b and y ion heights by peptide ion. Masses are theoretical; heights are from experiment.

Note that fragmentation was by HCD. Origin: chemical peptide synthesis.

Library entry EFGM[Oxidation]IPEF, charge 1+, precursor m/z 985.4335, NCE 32
277.118 [20] "b2+"
295.129 [6] "y2+"
334.140 [48] "b3+"
392.182 [100] "y3+"
481.175 [90] "b4+"
505.266 [20] "y4+"
594.259 [14] "b5+"

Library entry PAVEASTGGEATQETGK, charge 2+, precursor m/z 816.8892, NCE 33
147.113 [4] "y1+"
169.097 [100] "b2+"
204.134 [11] "y2+"
268.166 [57] "b3+"
305.182 [20] "y3+"
397.208 [45] "b4+"
434.225 [16] "y4+"
468.245 [25] "b5+"
555.277 [9] "b6+"
562.283 [14] "y5+"
656.325 [3] "b7+"
663.331 [21] "y6+"
713.346 [2] "b8+"
732.844 [2] "y15++"
734.368 [21] "y7+"
863.411 [7] "y8+"
899.411 [4] "b10+"
920.432 [21] "y9+"
970.448 [3] "b11+"
977.453 [50] "y10+"
1078.501 [37] "y11+"
1165.533 [55] "y12+"
1236.570 [39] "y13+"
1328.596 [2] "b14+"
1365.613 [29] "y14+"
1464.681 [11] "y15+"
1535.718 [4] "y16+"

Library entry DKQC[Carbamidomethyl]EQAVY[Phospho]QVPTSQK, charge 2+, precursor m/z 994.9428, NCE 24
244.129 [2] "b2+"
275.171 [2] "y2+"
362.203 [8] "y3+"
372.188 [6] "b3+"
532.218 [5] "b4+"
560.304 [100] "y5+"
659.372 [11] "y6+"
661.261 [10] "b5+"
787.431 [9] "y7+"
789.320 [10] "b6+"
860.357 [10] "b7+"
873.382 [13] "y14++"
921.890 [3] "b15++"
937.429 [30] "y15++"
959.425 [29] "b8+"
1030.460 [33] "y8+"
1129.529 [13] "y9+"
1200.566 [16] "y10+"
1202.455 [8] "b9+"
1328.625 [5] "y11+"
1330.513 [8] "b10+"
1429.582 [62] "b11+"
1457.667 [2] "y12+"
1617.698 [5] "y13+"

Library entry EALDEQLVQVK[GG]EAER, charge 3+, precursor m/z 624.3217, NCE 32
175.119 [13] "y1+"
201.087 [25] "b2+"
304.162 [9] "y2+"
314.171 [2] "b3+"
373.693 [17] "y5++"
375.199 [24] "y3+"
423.227 [15] "y6++"
429.198 [2] "b4+"
487.257 [6] "y7++"
504.241 [47] "y4+"
536.791 [10] "y8++"
558.241 [2] "b5+"
593.333 [4] "y9++"
657.362 [4] "y10++"
686.299 [5] "b6+"
721.884 [2] "y11++"
746.379 [68] "y5+"
779.397 [9] "y12++"
799.383 [7] "b7+"
835.939 [2] "y13++"
845.448 [60] "y6+"
898.452 [2] "b8+"
973.506 [100] "y7+"
1072.575 [61] "y8+"
1185.659 [21] "y9+"
1313.717 [2] "y10+"

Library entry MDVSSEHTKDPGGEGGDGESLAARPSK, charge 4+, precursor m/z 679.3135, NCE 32
147.113 [4] "y1+"
234.145 [2] "y2+"
247.075 [64] "b2+"
315.190 [11] "y6++"
331.198 [13] "y3+"
346.143 [13] "b3+"
371.732 [9] "y7++"
415.248 [18] "y8++"
433.175 [4] "b4+"
479.769 [2] "y9++"
487.299 [10] "y4+"
508.280 [10] "y10++"
528.925 [21] "y17+++"
558.336 [42] "y5+"
565.743 [7] "b10++"
567.268 [3] "y18+++"
586.241 [2] "b18+++"
594.304 [4] "y12++"
622.815 [19] "y13++"
629.373 [100] "y6+"
642.780 [2] "b12++"
643.648 [1] "y20+++"
671.291 [3] "b13++"
687.336 [5] "y14++"
689.335 [7] "y21+++"
715.847 [10] "y15++"
732.349 [4] "y22+++"
735.812 [6] "b14++"
742.457 [29] "y7+"
744.358 [15] "y16++"
761.360 [12] "y23+++"
764.323 [2] "b15++"
786.309 [8] "b7+"
790.370 [33] "y24+++"
792.884 [63] "y17++"
795.352 [3] "b24+++"
823.393 [22] "y25+++"
829.489 [42] "y8+"
856.714 [6] "b26+++"
861.735 [28] "y26+++"
878.858 [12] "b18++"
887.356 [4] "b8+"
914.445 [5] "y19++"
943.379 [16] "b19++"
958.532 [3] "y9+"
964.969 [6] "y20++"
986.895 [15] "b20++"
1015.553 [12] "y10+"
1033.499 [4] "y21++"
1114.474 [1] "b23++"
1130.478 [14] "b10+"
1141.536 [2] "y23++"
1185.052 [2] "y24++"
1187.601 [4] "y12+"
1244.623 [7] "y13+"
1284.552 [1] "b12+"
1341.574 [2] "b13+"
1487.708 [1] "y16+"
1584.761 [1] "y17+"

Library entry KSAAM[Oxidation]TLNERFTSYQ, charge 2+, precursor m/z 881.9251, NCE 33
147.076 [100] "y1+"
216.134 [18] "b2+"
287.171 [16] "b3+"
310.140 [46] "y2+"
358.208 [18] "b4+"
505.244 [8] "b5+"
559.785 [6] "b10++"
645.288 [8] "y5+"
683.843 [14] "b12++"
719.376 [8] "b7+"
727.359 [14] "b13++"
801.389 [26] "y6+"
808.891 [26] "b14++"
930.432 [20] "y7+"
1044.474 [34] "y8+"
1157.559 [40] "y9+"
1258.606 [42] "y10+"
1405.642 [10] "y11+"
1634.748 [6] "y14+"

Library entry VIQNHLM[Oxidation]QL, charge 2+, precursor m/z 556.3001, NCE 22
132.102 [6] "y1+"
213.160 [63] "b2+"
260.160 [49] "y2+"
341.218 [13] "b3+"
407.196 [16] "y3+"
426.723 [15] "b7++"
450.224 [23] "y7++"
455.261 [3] "b4+"
490.753 [100] "b8++"
506.766 [18] "y8++"
520.280 [4] "y4+"
592.320 [7] "b5+"
657.339 [8] "y5+"
705.404 [19] "b6+"
771.382 [18] "y6+"
852.440 [78] "b7+"
899.440 [73] "y7+"
980.498 [17] "b8+"
1012.524 [8] "y8+"

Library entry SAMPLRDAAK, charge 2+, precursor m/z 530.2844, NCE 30
147.113 [27] "y1+"
159.076 [23] "b2+"
218.150 [7] "y2+"
289.187 [12] "y3+"
290.117 [5] "b3+"
385.730 [54] "y7++"
451.250 [43] "y8++"
486.768 [7] "y9++"
560.315 [3] "y5+"
656.355 [2] "b6+"
673.399 [5] "y6+"
770.452 [100] "y7+"
842.419 [6] "b8+"
901.492 [14] "y8+"
913.456 [22] "b9+"

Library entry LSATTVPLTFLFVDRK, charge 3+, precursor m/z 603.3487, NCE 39
147.113 [6] "y1+"
201.123 [21] "b2+"
303.214 [26] "y2+"
332.692 [1] "y5++"
373.208 [2] "b4+"
418.241 [7] "y3+"
513.293 [5] "y8++"
517.309 [13] "y4+"
569.835 [2] "y9++"
573.324 [2] "b6+"
618.361 [22] "y10++"
664.378 [40] "y5+"
667.895 [2] "y11++"
777.462 [27] "y6+"
924.530 [24] "y7+"
1025.578 [36] "y8+"
1138.662 [12] "y9+"
1235.715 [100] "y10+"
1334.783 [3] "y11+"
1435.831 [2] "y12+"

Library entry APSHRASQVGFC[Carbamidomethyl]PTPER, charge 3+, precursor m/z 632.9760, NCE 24
418.212 [33] "b8++"
467.746 [33] "b9++"
496.257 [33] "b10++"
569.791 [33] "b11++"
599.315 [100] "y5+"
649.807 [100] "b12++"
759.345 [33] "y6+"
864.915 [33] "y15++"
963.435 [33] "y8+"

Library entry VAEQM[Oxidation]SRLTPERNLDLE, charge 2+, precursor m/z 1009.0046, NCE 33
171.113 [12] "b2+"
678.367 [12] "y11++"
721.884 [12] "y12++"
759.400 [25] "y6+"
859.431 [12] "y14++"
878.936 [100] "b15++"
935.478 [6] "b16++"
985.495 [38] "y8+"
1032.514 [12] "b9+"
1086.543 [12] "y9+"
1199.627 [12] "y10+"

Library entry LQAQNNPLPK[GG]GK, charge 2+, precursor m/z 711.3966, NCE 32
147.113 [3] "y1+"
204.134 [10] "y2+"
242.150 [28] "b2+"
313.187 [10] "b3+"
441.246 [2] "b4+"
446.272 [7] "y3+"
543.325 [100] "y4+"
555.289 [2] "b5+"
590.825 [1] "y10++"
656.409 [5] "y5+"
669.331 [4] "b6+"
753.462 [42] "y6+"
766.384 [2] "b7+"
867.505 [11] "y7+"
879.468 [3] "b8+"
981.548 [13] "y8+"
1109.606 [5] "y9+"
1180.643 [22] "y10+"
1218.659 [1] "b10+"